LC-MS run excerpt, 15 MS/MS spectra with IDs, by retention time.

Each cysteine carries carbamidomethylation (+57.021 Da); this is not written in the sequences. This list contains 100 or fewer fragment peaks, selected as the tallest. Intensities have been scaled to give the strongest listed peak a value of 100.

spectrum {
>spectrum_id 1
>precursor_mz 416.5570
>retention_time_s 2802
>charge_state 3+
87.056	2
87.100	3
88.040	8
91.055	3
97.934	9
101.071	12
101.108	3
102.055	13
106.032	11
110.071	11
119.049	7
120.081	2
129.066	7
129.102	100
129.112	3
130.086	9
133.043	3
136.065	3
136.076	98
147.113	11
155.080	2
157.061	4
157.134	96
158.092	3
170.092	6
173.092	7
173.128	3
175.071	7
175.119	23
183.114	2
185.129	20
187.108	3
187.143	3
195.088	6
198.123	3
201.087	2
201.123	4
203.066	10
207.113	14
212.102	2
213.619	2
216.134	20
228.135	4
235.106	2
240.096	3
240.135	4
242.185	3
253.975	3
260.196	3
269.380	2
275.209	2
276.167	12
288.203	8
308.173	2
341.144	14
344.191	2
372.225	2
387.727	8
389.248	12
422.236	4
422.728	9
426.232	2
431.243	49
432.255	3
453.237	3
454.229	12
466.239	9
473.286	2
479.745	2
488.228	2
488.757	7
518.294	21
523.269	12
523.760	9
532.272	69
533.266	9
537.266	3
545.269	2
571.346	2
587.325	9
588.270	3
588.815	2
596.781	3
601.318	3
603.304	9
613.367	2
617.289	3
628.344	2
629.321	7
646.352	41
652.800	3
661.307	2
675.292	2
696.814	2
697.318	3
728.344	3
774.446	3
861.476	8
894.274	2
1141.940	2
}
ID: ALSDSKQEITR
Probability: 99%
PTMs: none | Formula: C51H90N16O20 | Calculated monoisotopic mass: 1246.6517 Da | Matched intensity: 51% | Bond coverage: 10 of 10
Peak annotations: 175.119 is y1, 276.167 is y2, 389.248 is y3, 518.294 is y4, 646.352 is y5, 774.446 is y6, 387.727 is y6²⁺, 861.476 is y7, 431.243 is y7²⁺, 488.757 is y8²⁺, 532.272 is y9²⁺, 588.815 is y10²⁺, 185.129 is b2, 158.092 is y1-NH3, 372.225 is y3-NH3, 628.344 is y5-H2O, 629.321 is y5-NH3, 422.236 is y7-H2O²⁺, 422.728 is y7-NH3²⁺, 523.269 is y9-H2O²⁺, 523.760 is y9-NH3²⁺, 157.134 is a2, 173.128 is int. LS-CO, 175.071 is int. SD-CO, 183.114 is int. LS-H2O, 198.123 is int. SK-H2O, 201.123 is int. LS, 203.066 is int. SD, 216.134 is int. SK, 344.191 is int. SKQ, 88.040 is imm D, 101.071 is imm Q, 101.108 is imm K, 102.055 is imm E, 129.112 is imm R

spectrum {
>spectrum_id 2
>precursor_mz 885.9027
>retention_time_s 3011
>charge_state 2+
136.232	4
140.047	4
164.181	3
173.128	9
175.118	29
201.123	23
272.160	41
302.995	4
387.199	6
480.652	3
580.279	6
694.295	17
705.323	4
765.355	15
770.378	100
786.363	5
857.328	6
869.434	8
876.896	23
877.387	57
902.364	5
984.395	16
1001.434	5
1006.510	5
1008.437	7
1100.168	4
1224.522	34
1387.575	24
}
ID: QSFGQGCHVPQSAPDR
Probability: 90%
PTMs: only the fixed ones | Formula: C73H111N25O25S | Calculated monoisotopic mass: 1769.7904 Da | Matched intensity: 54% | Bond coverage: 5 of 15
Peak annotations: 175.118 is y1, 387.199 is y3, 770.378 is y7, 869.434 is y8, 1006.510 is y9, 902.364 is b8, 1001.434 is b9, 984.395 is b9-NH3, 876.896 is precursor-H2O²⁺, 877.387 is precursor-NH3²⁺

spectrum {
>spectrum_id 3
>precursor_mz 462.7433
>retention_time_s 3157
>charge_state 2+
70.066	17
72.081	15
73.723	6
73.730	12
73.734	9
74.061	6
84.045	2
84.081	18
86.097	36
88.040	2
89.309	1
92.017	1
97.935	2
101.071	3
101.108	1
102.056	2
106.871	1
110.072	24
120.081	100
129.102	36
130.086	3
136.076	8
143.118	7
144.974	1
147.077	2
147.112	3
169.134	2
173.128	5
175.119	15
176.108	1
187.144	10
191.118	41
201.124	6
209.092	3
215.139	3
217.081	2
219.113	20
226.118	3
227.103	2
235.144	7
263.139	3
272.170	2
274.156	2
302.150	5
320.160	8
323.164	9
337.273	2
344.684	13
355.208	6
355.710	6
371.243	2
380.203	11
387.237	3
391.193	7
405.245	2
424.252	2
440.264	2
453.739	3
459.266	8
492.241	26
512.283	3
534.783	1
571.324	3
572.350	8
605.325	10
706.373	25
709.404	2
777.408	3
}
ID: FATLTSER
Probability: 99%
PTMs: none | Formula: C40H65N11O14 | Calculated monoisotopic mass: 923.4712 Da | Matched intensity: 57% | Bond coverage: 6 of 7
Peak annotations: 175.119 is y1, 391.193 is y3, 492.241 is y4, 605.325 is y5, 706.373 is y6, 777.408 is y7, 219.113 is b2, 320.160 is b3, 344.684 is y6-H2O²⁺, 380.203 is y7-H2O²⁺, 302.150 is b3-H2O, 191.118 is a2, 453.739 is precursor-H2O²⁺, 187.144 is int. TL-CO, 215.139 is int. TL, 217.081 is int. SE, 74.061 is imm T, 84.045 is imm E-H2O, 86.097 is imm L/I, 102.056 is imm E, 120.081 is imm F

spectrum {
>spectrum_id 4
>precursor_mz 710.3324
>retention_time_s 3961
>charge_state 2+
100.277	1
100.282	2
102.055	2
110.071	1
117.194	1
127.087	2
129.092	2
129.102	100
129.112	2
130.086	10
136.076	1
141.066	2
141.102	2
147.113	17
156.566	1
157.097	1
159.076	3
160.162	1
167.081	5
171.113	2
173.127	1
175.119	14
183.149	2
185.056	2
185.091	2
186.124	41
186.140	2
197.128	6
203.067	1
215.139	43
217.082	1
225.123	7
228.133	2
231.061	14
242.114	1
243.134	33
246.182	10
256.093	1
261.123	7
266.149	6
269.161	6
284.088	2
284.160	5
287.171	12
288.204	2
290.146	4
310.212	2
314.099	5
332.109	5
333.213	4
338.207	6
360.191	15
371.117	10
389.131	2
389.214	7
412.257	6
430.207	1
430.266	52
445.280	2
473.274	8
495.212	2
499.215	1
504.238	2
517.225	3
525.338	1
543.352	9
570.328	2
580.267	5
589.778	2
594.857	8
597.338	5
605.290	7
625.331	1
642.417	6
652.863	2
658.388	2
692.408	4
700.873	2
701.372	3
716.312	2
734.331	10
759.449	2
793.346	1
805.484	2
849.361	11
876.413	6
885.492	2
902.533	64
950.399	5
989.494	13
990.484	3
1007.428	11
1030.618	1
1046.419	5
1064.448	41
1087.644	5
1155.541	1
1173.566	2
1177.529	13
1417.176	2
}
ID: ELLGGTDETDVDR
Probability: 99%
PTMs: none | Formula: C57H94N16O26 | Calculated monoisotopic mass: 1418.6525 Da | Matched intensity: 29% | Bond coverage: 11 of 12
Peak annotations: 175.119 is y1, 290.146 is y2, 389.214 is y3, 504.238 is y4, 605.290 is y5, 734.331 is y6, 849.361 is y7, 950.399 is y8, 1007.428 is y9, 1064.448 is y10, 1177.529 is y11, 243.134 is b2, 495.212 is y9-H2O²⁺, 580.267 is y11-H2O²⁺, 225.123 is b2-H2O, 338.207 is b3-H2O, 102.055 is a1, 215.139 is a2, 228.133 is int. LGG, 129.112 is imm R

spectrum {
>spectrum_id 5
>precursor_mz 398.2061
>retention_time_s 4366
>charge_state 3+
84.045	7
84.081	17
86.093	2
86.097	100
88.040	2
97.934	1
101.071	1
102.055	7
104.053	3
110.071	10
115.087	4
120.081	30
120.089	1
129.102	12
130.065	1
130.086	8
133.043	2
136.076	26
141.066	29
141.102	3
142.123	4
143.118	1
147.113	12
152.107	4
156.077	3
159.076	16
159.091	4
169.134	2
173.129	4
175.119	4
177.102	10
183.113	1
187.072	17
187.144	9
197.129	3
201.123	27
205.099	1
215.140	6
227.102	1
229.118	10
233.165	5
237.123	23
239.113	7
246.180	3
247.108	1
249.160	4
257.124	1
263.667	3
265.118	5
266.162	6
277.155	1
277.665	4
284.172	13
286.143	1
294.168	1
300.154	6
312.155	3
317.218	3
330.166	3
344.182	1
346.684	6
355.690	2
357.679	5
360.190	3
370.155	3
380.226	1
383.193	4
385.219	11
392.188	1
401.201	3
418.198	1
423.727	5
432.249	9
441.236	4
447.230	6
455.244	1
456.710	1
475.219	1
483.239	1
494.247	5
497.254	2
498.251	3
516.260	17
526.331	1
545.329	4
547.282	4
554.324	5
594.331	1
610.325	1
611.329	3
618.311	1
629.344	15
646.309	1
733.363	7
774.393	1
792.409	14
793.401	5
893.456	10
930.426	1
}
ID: ADLTYLMTHK
Probability: 99%
PTMs: none | Formula: C53H85N13O16S | Calculated monoisotopic mass: 1191.5958 Da | Matched intensity: 66% | Bond coverage: 8 of 9
Peak annotations: 147.113 is y1, 284.172 is y2, 385.219 is y3, 516.260 is y4, 629.344 is y5, 792.409 is y6, 893.456 is y7, 447.230 is y7²⁺, 187.072 is b2, 300.154 is b3, 401.201 is b4, 129.102 is y1-H2O, 130.086 is y1-NH3, 266.162 is y2-H2O, 498.251 is y4-H2O, 611.329 is y5-H2O, 774.393 is y6-H2O, 383.193 is b4-H2O, 159.076 is a2, 187.144 is int. LT-CO, 197.129 is int. LT-H2O, 201.123 is int. DL-CO, 215.140 is int. LT, 229.118 is int. DL, 237.123 is int. TY-CO, 239.113 is int. TH, 247.108 is int. TY-H2O, 249.160 is int. YL-CO, 265.118 is int. TY, 277.155 is int. YL, 312.155 is int. DLT-H2O, 330.166 is int. DLT, 370.155 is int. MTH, 483.239 is int. LMTH, 84.081 is imm K-NH3, 86.097 is imm L/I, 88.040 is imm D, 104.053 is imm M, 110.071 is imm H, 136.076 is imm Y

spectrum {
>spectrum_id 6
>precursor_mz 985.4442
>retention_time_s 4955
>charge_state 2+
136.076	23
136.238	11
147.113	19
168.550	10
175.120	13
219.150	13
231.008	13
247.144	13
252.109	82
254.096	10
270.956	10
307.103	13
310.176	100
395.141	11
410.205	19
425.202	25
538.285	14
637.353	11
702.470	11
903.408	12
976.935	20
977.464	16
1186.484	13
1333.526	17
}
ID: HNSGTYNNQWMVLDYK
Probability: 90%
PTMs: none | Formula: C87H124N24O27S | Calculated monoisotopic mass: 1968.8788 Da | Matched intensity: 62% | Bond coverage: 6 of 15
Peak annotations: 147.113 is y1, 310.176 is y2, 425.202 is y3, 538.285 is y4, 637.353 is y5, 252.109 is b2, 1333.526 is b11, 976.935 is precursor-NH3²⁺, 136.076 is imm Y

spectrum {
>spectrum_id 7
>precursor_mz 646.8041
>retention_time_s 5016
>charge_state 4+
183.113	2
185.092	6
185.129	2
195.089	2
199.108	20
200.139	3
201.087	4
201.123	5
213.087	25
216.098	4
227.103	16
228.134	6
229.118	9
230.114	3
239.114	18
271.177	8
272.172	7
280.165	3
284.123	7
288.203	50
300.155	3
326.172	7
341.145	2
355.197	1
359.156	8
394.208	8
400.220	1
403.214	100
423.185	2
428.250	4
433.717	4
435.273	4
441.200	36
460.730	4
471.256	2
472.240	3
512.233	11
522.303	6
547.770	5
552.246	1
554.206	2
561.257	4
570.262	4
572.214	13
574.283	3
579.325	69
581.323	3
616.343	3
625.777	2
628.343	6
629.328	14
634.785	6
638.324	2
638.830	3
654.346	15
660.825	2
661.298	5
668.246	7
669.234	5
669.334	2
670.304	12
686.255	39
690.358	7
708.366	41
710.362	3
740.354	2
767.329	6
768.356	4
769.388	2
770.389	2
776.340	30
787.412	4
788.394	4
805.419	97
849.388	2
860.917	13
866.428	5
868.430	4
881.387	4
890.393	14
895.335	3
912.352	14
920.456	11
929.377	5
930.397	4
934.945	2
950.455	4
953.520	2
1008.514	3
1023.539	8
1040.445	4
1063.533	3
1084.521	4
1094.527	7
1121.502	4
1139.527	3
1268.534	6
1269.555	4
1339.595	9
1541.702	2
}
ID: HTSDMNPEKVEAPDLDPEGSFIR
Probability: 99%
PTMs: none | Formula: C110H170N30O40S | Calculated monoisotopic mass: 2583.1911 Da | Matched intensity: 80% | Bond coverage: 16 of 22
Peak annotations: 288.203 is y2, 435.273 is y3, 522.303 is y4, 579.325 is y5, 708.366 is y6, 805.419 is y7, 403.214 is y7²⁺, 920.456 is y8, 460.730 is y8²⁺, 239.114 is b2, 572.214 is b5, 686.255 is b6, 912.352 is b8, 1040.445 is b9, 1139.527 is b10, 570.262 is b10²⁺, 634.785 is b11²⁺, 1339.595 is b12, 670.304 is b12²⁺, 776.340 is b14²⁺, 890.393 is b16²⁺, 271.177 is y2-NH3, 690.358 is y6-H2O, 787.412 is y7-H2O, 788.394 is y7-NH3, 394.208 is y7-H2O²⁺, 554.206 is b5-H2O, 668.246 is b6-H2O, 669.234 is b6-NH3, 895.335 is b8-NH3, 1121.502 is b10-H2O, 561.257 is b10-H2O²⁺, 625.777 is b11-H2O²⁺, 661.298 is b12-H2O²⁺, 767.329 is b14-H2O²⁺, 881.387 is b16-H2O²⁺, 185.092 is int. PD-CO, 199.108 is int. PE-CO, 201.087 is int. EA, 201.123 is int. VE-CO, 213.087 is int. PD, 227.103 is int. PE, 229.118 is int. VE, 284.123 is int. APD, 300.155 is int. VEA, 326.172 is int. PDL, 341.145 is int. NPE, 355.197 is int. PEK, 428.250 is int. KVEA, 441.200 is int. PDLD, 654.346 is int. PEKVEA

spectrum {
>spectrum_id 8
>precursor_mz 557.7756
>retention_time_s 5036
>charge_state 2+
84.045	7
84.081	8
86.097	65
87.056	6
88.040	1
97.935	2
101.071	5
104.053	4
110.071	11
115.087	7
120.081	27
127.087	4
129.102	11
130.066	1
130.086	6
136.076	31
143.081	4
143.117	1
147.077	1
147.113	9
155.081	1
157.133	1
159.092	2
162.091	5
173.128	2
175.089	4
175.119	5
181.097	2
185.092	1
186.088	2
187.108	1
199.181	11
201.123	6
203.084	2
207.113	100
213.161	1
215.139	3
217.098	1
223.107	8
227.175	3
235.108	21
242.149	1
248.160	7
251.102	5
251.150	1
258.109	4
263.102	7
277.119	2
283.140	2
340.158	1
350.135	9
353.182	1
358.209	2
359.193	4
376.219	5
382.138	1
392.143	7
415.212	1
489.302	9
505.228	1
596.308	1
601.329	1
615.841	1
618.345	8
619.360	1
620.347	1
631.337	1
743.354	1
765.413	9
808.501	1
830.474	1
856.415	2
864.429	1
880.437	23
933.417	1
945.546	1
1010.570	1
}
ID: SFDFELQTK
Probability: 99%
PTMs: none | Formula: C51H75N11O17 | Calculated monoisotopic mass: 1113.5342 Da | Matched intensity: 68% | Bond coverage: 7 of 8
Peak annotations: 147.113 is y1, 248.160 is y2, 376.219 is y3, 489.302 is y4, 618.345 is y5, 765.413 is y6, 880.437 is y7, 235.108 is b2, 350.135 is b3, 129.102 is y1-H2O, 130.086 is y1-NH3, 358.209 is y3-H2O, 359.193 is y3-NH3, 217.098 is b2-H2O, 207.113 is a2, 242.149 is int. LQ, 263.102 is int. FD, 277.119 is int. FE, 392.143 is int. DFE, 505.228 is int. DFEL, 84.045 is imm E-H2O, 84.081 is imm K-NH3, 86.097 is imm L/I, 88.040 is imm D, 101.071 is imm Q, 120.081 is imm F

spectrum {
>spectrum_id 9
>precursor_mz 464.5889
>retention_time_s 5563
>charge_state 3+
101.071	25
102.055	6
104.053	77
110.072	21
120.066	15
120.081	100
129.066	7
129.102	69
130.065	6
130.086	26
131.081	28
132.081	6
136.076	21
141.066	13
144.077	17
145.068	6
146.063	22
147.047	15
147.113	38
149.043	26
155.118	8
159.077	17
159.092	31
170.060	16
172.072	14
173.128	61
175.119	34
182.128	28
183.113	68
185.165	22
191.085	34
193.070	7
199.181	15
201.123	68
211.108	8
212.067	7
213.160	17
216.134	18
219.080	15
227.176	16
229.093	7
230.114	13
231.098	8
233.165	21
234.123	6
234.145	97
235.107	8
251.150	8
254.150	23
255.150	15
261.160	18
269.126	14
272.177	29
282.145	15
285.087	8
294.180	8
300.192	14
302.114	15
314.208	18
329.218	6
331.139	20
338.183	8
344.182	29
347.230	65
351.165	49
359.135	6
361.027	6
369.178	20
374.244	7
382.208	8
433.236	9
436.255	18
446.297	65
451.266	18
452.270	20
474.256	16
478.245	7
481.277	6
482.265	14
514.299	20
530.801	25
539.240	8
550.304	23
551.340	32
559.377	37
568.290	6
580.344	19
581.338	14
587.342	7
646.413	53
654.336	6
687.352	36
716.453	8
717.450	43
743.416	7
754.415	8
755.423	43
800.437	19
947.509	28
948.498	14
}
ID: MSLLFLHGQAFK
Probability: 99%
PTMs: none | Formula: C66H102N16O15S | Calculated monoisotopic mass: 1390.7431 Da | Matched intensity: 31% | Bond coverage: 9 of 11
Peak annotations: 147.113 is y1, 294.180 is y2, 183.113 is y3²⁺, 550.304 is y5, 687.352 is y6, 344.182 is y6²⁺, 800.437 is y7, 947.509 is y8, 474.256 is y8²⁺, 530.801 is y9²⁺, 587.342 is y10²⁺, 219.080 is b2, 129.102 is y1-H2O, 130.086 is y1-NH3, 191.085 is a2, 314.208 is int. SLL, 374.244 is int. LLF, 101.071 is imm Q, 104.053 is imm M, 110.072 is imm H, 120.081 is imm F

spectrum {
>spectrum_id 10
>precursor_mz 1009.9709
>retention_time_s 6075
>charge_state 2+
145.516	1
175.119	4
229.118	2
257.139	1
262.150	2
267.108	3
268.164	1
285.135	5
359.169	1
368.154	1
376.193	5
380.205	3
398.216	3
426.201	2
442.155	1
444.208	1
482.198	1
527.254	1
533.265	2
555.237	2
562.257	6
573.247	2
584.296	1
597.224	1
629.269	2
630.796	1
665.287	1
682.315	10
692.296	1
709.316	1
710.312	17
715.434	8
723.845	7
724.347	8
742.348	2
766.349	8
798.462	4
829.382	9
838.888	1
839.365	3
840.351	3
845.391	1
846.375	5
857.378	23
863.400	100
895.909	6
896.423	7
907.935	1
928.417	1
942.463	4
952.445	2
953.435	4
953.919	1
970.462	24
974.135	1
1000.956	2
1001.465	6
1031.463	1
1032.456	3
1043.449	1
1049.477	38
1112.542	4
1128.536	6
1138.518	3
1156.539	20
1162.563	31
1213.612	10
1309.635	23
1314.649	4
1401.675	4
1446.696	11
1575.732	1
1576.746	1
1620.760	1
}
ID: LDNTEHFLWPGFGENSR
Probability: 99%
PTMs: none | Formula: C91H127N25O28 | Calculated monoisotopic mass: 2017.9282 Da | Matched intensity: 86% | Bond coverage: 15 of 16
Peak annotations: 175.119 is y1, 262.150 is y2, 376.193 is y3, 562.257 is y5, 709.316 is y6, 766.349 is y7, 863.400 is y8, 1049.477 is y9, 1162.563 is y10, 1309.635 is y11, 1446.696 is y12, 723.845 is y12²⁺, 1575.732 is y13, 838.888 is y14²⁺, 895.909 is y15²⁺, 953.435 is y16²⁺, 229.118 is b2, 444.208 is b4, 573.247 is b5, 710.312 is b6, 857.378 is b7, 970.462 is b8, 1156.539 is b9, 359.169 is y3-NH3, 845.391 is y8-H2O, 846.375 is y8-NH3, 1031.463 is y9-H2O, 1032.456 is y9-NH3, 426.201 is b4-H2O, 555.237 is b5-H2O, 692.296 is b6-H2O, 839.365 is b7-H2O, 840.351 is b7-NH3, 952.445 is b8-H2O, 1138.518 is b9-H2O, 682.315 is a6, 829.382 is a7, 942.463 is a8, 1000.956 is precursor-H2O²⁺, 1001.465 is precursor-NH3²⁺, 257.139 is int. HF-CO, 267.108 is int. EH, 285.135 is int. HF, 368.154 is int. TEH, 398.216 is int. HFL, 482.198 is int. NTEH, 584.296 is int. HFLW, 724.347 is y12²⁺ iso1, 1576.746 is y13 iso1

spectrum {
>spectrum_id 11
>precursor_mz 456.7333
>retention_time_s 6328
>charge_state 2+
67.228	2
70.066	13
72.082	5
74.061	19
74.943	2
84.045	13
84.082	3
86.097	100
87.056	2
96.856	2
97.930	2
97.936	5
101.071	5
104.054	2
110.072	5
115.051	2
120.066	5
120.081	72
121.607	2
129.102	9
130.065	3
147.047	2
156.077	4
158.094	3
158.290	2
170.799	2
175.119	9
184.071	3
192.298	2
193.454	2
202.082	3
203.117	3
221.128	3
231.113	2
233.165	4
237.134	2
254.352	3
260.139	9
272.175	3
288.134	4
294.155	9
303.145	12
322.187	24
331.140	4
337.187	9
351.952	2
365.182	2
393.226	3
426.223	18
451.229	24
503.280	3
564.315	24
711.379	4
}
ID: SNFLEFR
Probability: 99%
PTMs: none | Formula: C42H61N11O12 | Calculated monoisotopic mass: 911.4501 Da | Matched intensity: 60% | Bond coverage: 5 of 6
Peak annotations: 175.119 is y1, 322.187 is y2, 451.229 is y3, 564.315 is y4, 711.379 is y5, 202.082 is b2, 158.094 is y1-NH3, 184.071 is b2-H2O, 331.140 is b3-H2O, 84.045 is imm E-H2O, 86.097 is imm L/I, 87.056 is imm N, 120.081 is imm F

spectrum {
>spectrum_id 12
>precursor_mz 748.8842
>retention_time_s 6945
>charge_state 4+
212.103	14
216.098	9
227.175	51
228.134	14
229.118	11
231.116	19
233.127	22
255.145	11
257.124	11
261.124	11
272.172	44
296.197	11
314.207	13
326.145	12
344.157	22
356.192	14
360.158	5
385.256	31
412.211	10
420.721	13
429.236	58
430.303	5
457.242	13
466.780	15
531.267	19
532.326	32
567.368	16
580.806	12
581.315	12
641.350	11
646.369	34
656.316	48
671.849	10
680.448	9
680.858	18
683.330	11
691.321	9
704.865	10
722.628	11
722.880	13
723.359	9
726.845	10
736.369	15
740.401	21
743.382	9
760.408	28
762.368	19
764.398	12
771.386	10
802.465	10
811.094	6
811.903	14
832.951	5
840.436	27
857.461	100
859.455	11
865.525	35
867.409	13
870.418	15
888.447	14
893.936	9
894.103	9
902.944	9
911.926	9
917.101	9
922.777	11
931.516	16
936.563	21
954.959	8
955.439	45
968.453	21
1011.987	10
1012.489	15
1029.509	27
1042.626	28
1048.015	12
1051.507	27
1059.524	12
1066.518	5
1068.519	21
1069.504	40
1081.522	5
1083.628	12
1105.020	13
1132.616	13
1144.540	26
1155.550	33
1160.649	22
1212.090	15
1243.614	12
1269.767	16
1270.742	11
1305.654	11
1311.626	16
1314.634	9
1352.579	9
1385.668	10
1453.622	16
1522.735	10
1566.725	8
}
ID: LLSAGQLTDALSHYHAAVDGDPNNFLPR
Probability: 90%
PTMs: none | Formula: C132H202N38O42 | Calculated monoisotopic mass: 2991.4839 Da | Matched intensity: 47% | Bond coverage: 20 of 27
Peak annotations: 272.172 is y2, 385.256 is y3, 532.326 is y4, 646.369 is y5, 760.408 is y6, 857.461 is y7, 429.236 is y7²⁺, 1029.509 is y9, 1144.540 is y10, 1243.614 is y11, 1314.634 is y12, 1385.668 is y13, 1522.735 is y14, 911.926 is y16²⁺, 955.439 is y17²⁺, 1011.987 is y18²⁺, 1105.020 is y20²⁺, 1155.550 is y21²⁺, 1212.090 is y22²⁺, 922.777 is y26³⁺, 227.175 is b2, 314.207 is b3, 1068.519 is b21²⁺, 255.145 is y2-NH3, 743.382 is y6-NH3, 840.436 is y7-NH3, 420.721 is y7-NH3²⁺, 1012.489 is y9-NH3, 902.944 is y16-H2O²⁺, 296.197 is b3-H2O, 1059.524 is b21-H2O²⁺, 212.103 is int. PN, 216.098 is int. SAG, 257.124 is int. AGQ, 326.145 is int. PNN, 344.157 is int. SAGQ

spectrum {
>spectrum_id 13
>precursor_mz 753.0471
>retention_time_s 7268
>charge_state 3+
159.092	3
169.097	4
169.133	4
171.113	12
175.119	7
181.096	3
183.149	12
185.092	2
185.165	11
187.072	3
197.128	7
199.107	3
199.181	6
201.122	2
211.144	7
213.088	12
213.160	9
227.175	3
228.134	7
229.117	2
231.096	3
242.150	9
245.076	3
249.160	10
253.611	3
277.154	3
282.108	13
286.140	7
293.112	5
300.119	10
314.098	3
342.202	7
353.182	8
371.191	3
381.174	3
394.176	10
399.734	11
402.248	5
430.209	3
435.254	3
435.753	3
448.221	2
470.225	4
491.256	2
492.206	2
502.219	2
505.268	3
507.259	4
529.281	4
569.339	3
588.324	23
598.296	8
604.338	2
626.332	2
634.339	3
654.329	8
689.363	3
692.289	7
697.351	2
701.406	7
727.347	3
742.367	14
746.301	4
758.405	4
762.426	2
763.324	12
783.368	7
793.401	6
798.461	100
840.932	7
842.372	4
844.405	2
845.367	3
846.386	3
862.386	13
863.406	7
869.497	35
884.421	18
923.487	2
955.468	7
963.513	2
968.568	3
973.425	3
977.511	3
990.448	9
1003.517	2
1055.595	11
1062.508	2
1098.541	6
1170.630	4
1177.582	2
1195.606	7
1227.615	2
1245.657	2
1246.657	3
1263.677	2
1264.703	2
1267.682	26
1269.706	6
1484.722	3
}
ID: AVDESFNVQPDSVAPIWNLR
Probability: 99%
PTMs: none | Formula: C101H153N27O32 | Calculated monoisotopic mass: 2256.1175 Da | Matched intensity: 56% | Bond coverage: 15 of 19
Peak annotations: 175.119 is y1, 402.248 is y3, 588.324 is y4, 701.406 is y5, 798.461 is y6, 399.734 is y6²⁺, 869.497 is y7, 435.254 is y7²⁺, 968.568 is y8, 1055.595 is y9, 1170.630 is y10, 1267.682 is y11, 634.339 is y11²⁺, 171.113 is b2, 286.140 is b3, 502.219 is b5, 763.324 is b7, 862.386 is b8, 990.448 is b9, 689.363 is y12-H2O²⁺, 977.511 is y17-H2O²⁺, 746.301 is b7-NH3, 845.367 is b8-NH3, 973.425 is b9-NH3, 169.097 is int. AP, 183.149 is int. PI-CO, 185.092 is int. PD-CO, 211.144 is int. PI, 213.088 is int. PD, 228.134 is int. VQ, 245.076 is int. DE, 282.108 is int. PDS-H2O, 300.119 is int. PDS, 448.221 is int. SFNV, 470.225 is int. PDSVA, 159.092 is imm W

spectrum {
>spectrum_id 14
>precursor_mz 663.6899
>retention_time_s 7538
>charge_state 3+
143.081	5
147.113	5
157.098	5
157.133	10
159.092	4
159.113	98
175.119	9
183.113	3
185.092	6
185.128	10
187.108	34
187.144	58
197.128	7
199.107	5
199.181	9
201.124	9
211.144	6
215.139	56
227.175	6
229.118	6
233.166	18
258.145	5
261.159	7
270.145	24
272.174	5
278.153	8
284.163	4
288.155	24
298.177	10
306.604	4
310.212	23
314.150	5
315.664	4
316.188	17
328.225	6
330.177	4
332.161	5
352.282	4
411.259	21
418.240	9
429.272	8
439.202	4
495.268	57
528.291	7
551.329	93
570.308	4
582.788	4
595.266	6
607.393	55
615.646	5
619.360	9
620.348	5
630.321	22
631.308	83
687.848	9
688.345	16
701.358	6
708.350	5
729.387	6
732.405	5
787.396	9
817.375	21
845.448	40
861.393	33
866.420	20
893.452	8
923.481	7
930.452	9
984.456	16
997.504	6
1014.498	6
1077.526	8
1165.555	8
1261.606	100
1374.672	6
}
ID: SVTLTIIPSFICEHIMK
Probability: 99%
PTMs: only the fixed ones | Formula: C90H149N21O25S2 | Calculated monoisotopic mass: 1988.0475 Da | Matched intensity: 42% | Bond coverage: 11 of 16
Peak annotations: 147.113 is y1, 278.153 is y2, 528.291 is y4, 817.375 is y6, 930.452 is y7, 1077.526 is y8, 582.788 is y9²⁺, 1261.606 is y10, 631.308 is y10²⁺, 687.848 is y11²⁺, 187.108 is b2, 288.155 is b3, 270.145 is b3-H2O, 159.113 is a2, 298.177 is int. IPS, 310.212 is int. LTI-H2O, 314.150 is int. PSF-H2O, 316.188 is int. TLT, 328.225 is int. LTI, 332.161 is int. PSF, 411.259 is int. IIPS, 429.272 is int. TLTI

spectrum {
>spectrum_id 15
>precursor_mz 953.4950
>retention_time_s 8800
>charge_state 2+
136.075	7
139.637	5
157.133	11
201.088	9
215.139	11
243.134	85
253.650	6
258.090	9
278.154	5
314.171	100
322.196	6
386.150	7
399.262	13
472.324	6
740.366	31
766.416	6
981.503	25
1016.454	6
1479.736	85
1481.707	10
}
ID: LEAIPCQISQFIDLMK
Probability: 90%
PTMs: only the fixed ones | Formula: C85H140N20O25S2 | Calculated monoisotopic mass: 1904.9740 Da | Matched intensity: 84% | Bond coverage: 6 of 15
Peak annotations: 278.154 is y2, 766.416 is y6, 981.503 is y8, 1479.736 is y12, 740.366 is y12²⁺, 243.134 is b2, 314.171 is b3, 215.139 is a2, 201.088 is int. EA, 258.090 is int. PC, 386.150 is int. PCQ

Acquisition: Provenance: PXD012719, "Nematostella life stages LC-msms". Sample species: Nematostella vectensis. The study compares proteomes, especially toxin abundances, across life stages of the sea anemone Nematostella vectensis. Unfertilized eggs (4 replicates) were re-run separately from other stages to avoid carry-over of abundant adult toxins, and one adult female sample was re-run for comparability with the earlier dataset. Enzymatic digestion was performed using trypsin. Instrument = Q Exactive; fragmentation = HCD.